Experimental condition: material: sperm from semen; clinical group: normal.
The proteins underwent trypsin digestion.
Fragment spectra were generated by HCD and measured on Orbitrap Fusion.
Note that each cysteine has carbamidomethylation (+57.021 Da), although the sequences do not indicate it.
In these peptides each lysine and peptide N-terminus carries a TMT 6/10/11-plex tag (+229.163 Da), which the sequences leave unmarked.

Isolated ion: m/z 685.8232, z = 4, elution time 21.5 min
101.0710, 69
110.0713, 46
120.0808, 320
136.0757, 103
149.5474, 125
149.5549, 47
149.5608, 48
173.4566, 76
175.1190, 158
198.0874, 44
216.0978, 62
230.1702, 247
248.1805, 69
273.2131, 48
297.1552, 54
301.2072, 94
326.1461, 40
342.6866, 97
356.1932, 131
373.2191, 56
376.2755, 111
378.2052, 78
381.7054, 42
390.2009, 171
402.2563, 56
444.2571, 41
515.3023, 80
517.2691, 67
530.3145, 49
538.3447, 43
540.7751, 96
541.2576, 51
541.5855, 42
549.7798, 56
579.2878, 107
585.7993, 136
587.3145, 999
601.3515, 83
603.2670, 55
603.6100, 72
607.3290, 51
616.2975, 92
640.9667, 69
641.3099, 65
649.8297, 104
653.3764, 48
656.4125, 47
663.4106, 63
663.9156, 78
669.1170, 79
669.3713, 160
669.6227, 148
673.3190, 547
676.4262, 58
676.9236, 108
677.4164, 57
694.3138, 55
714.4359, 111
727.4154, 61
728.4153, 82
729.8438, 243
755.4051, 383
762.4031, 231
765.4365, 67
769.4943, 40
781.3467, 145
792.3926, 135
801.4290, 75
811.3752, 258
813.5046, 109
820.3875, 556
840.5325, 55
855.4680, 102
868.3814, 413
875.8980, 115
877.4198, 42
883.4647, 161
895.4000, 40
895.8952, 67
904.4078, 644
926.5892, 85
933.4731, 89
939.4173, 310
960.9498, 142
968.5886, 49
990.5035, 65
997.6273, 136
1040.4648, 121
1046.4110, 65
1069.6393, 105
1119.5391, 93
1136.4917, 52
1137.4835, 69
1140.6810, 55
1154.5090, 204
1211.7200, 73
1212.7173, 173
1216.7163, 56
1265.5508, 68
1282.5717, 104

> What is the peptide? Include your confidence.
CPEGFLGEYCQHRDPCEK (99%)

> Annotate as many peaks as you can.
101.07: imm(Q)
110.07: imm(H)
120.08: imm(F)
136.08: imm(Y)
230.17: whole tag
376.28: y1
381.71: y4^2+
390.20: b1
517.27: y6^2+
541.26: y10^3+
585.80: y7^2+
616.30: b3
640.97: y13^3+
641.31: y8-NH3^2+
649.83: y8^2+
673.32: b4
729.84: y9^2+
762.40: y4
792.39: a5
811.38: y10^2+
820.39: b5
875.90: y11^2+
895.40: y12-H2O^2+
895.90: y12-NH3^2+
904.41: y12^2+
933.47: b6
960.95: y13^2+
1119.54: b8
Likely co-fragmented peptide: ATQALVLAPTR, charge 2, m/z 685.42; its peaks: y1 175.12, y3 373.22, b2 402.26, y4 444.26, b3 530.31, b4 601.35, y6 656.41, b5 714.44, y7 769.49, b6 813.50, y8 840.53, b7 926.59, y9 968.59, b8 997.63, y10 1069.64